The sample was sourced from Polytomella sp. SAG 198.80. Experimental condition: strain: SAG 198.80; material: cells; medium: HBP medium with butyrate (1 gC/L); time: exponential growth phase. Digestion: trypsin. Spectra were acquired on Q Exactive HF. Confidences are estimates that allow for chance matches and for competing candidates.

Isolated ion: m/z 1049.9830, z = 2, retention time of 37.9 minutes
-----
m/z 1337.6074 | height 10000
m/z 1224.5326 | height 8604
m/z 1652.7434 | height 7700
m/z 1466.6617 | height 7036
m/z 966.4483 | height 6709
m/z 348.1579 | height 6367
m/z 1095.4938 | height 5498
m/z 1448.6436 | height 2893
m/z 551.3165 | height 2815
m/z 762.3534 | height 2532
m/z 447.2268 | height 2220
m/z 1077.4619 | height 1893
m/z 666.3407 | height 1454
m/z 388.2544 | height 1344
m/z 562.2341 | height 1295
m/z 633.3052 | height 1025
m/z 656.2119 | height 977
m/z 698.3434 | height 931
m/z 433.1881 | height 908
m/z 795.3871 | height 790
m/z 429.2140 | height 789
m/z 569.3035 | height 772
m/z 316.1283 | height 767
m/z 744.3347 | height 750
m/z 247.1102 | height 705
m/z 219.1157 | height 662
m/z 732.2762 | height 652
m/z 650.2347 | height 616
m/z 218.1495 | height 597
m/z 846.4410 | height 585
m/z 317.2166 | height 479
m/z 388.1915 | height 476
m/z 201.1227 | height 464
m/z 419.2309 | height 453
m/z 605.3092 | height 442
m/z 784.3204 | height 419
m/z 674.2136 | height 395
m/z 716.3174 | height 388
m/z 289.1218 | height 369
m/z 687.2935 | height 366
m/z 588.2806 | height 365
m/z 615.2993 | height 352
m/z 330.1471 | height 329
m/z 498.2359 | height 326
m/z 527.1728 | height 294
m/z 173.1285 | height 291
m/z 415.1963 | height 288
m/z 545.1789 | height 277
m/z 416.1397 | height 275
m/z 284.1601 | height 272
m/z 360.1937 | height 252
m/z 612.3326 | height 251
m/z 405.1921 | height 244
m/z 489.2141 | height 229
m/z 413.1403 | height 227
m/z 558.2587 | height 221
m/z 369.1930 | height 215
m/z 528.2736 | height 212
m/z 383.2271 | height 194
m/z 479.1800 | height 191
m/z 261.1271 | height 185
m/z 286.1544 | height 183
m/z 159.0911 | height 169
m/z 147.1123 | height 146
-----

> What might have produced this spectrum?
SIM[Oxidation]VWEIEEGNEDYAVAK
Chance of being right: 0.99
Could also be: none

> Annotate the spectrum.
147.1123 (y1); 159.0911 (W immonium); 173.1285 (a2); 201.1227 (b2); 218.1495 (y2); 219.1157 (internal M[Oxidation]V-CO); 247.1102 (internal M[Oxidation]V); 261.1271 (internal IM[Oxidation]); 284.1601 (b3-CH4SO); 286.1544 (internal VW); 316.1283 (internal WE); 317.2166 (y3); 330.1471 (b3-H2O); 348.1579 (b3); 360.1937 (internal IM[Oxidation]V); 383.2271 (b4-CH4SO); 388.2544 (y4); 415.1963 (internal VWE); 416.1397 (internal GNED); 419.2309 (a4); 429.2140 (b4-H2O); 433.1881 (internal M[Oxidation]VW); 447.2268 (b4); 551.3165 (y5); 558.2587 (internal WEIE); 562.2341 (internal M[Oxidation]VWE); 569.3035 (b5-CH4SO); 605.3092 (a5); 615.2993 (b5-H2O); 633.3052 (b5); 666.3407 (y6); 744.3347 (b6-H2O); 762.3534 (b6); 795.3871 (y7); 966.4483 (y9); 1095.4938 (y10); 1224.5326 (y11); 1337.6074 (y12); 1448.6436 (y13-H2O); 1466.6617 (y13); 1652.7434 (y14)

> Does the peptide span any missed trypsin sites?
The peptide contains none.

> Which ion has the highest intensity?
You are looking at y12 at m/z 1337.6074, which corresponds to the last 12 residues (IEEGNEDYAVAK), charge 1+.

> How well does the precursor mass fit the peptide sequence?
The computed m/z is 1049.9855; the error is therefore -2.4 ppm.

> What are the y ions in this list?
y1, y2, y3, y4, y5, y6, y7, y9, y10, y11, y12, y13 and y14.